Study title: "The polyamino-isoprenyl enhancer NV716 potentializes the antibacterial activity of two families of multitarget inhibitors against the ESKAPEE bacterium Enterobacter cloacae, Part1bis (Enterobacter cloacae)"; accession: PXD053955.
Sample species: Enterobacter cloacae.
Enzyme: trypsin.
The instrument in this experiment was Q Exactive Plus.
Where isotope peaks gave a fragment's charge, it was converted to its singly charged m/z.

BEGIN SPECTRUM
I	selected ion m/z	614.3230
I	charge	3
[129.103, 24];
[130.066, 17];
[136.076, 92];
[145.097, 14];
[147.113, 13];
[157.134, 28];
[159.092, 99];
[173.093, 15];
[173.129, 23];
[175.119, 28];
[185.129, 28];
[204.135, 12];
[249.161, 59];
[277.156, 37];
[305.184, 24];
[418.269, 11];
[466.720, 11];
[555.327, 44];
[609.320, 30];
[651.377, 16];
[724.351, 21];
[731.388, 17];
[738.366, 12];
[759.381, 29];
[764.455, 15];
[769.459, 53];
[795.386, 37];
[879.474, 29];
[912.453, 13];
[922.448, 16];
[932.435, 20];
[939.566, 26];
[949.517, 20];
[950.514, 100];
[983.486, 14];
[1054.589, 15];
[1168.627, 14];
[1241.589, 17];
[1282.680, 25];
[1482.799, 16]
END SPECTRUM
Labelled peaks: 147.113 (y1 +K) | 204.135 (y2 +G) | 305.184 (y3 +T) | 418.269 (y4 +L) | 555.327 (y5 +H) | 769.459 (y7 +TL) | 939.566 (y9 +GI) | 1054.589 (y10 +D) | 1168.627 (y11 +N) | 1282.680 (y12 +N) | 1482.799 (y14 +SI) | 173.093 (b2 +AT) | 129.103 (y1-H2O) | 145.097 (a2) | 159.092 (imm W)
First choice: ATWSINNDGITLHLTGK, probability 99%
PTMs: none | Formula: C81H129N23O26 | Precursor error: -0.4 ppm | Cleavages seen: 12 of 16 | Protein match: Aminopeptidase PepB (pepB, A0A7H8UEH3) | Precursor neutral mass: 1839.947 Da | Order not shown by the fragments: A1-T2, S4-I5, G9-I10, T11-L12